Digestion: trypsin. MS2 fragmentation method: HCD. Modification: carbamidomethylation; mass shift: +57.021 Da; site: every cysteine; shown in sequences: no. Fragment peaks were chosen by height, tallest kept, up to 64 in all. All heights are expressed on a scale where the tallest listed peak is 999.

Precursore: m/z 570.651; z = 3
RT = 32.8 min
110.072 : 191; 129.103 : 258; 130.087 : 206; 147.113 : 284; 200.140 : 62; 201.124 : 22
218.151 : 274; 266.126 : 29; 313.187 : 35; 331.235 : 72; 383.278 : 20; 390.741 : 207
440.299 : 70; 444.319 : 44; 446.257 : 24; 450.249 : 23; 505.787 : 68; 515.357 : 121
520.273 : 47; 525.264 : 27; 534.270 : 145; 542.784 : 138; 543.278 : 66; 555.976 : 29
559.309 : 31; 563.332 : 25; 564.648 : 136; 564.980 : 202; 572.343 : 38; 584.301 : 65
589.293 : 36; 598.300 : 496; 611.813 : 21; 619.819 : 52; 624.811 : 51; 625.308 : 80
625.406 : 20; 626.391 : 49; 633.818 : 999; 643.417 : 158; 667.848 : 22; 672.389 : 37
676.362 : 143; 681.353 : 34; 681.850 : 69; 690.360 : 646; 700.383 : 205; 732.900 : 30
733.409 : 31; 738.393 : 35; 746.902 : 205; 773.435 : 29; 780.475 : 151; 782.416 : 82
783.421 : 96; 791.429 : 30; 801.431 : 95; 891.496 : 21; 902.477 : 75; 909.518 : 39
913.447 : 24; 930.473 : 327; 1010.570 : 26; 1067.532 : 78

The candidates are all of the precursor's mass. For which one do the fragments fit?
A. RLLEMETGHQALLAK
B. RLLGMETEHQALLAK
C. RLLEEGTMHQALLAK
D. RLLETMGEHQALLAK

B
A count of matched b and y ions gives 17 for A, 23 for B, 17 for C and 19 for D.

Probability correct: 0.99
Peak assignments: imm(H) 110.072 | y1-H2O 129.103 | y1-NH3 130.087 | y1 147.113 | y2-H2O 200.140 | y2-NH3 201.124 | y2 218.151 | int HQ 266.126 | int QAL 313.187 | y3 331.235 | b3 383.278 | y7^2 390.741 | b4 440.299 | y4 444.319 | y8-H2O^2 446.257 | int HQAL 450.249 | y9^2 505.787 | y5 515.357 | b9-H2O^2 525.264 | b9^2 534.270 | prec-H2O^3 564.648 | prec-NH3^3 564.980 | b10-H2O^2 589.293 | b10^2 598.300 | b11-H2O^2 624.811 | b11-NH3^2 625.308 | y6-NH3 626.391 | b11^2 633.818 | y6 643.417 | a6 672.389 | b12-H2O^2 681.353 | b12-NH3^2 681.850 | b12^2 690.360 | b6 700.383 | b13-NH3^2 738.393 | b13^2 746.902 | a7 773.435 | y7 780.475 | b14^2 782.416 | b7-H2O 783.421 | b7 801.431 | a8 902.477 | y8 909.518 | b8-NH3 913.447 | b8 930.473 | y9 1010.570 | b9 1067.532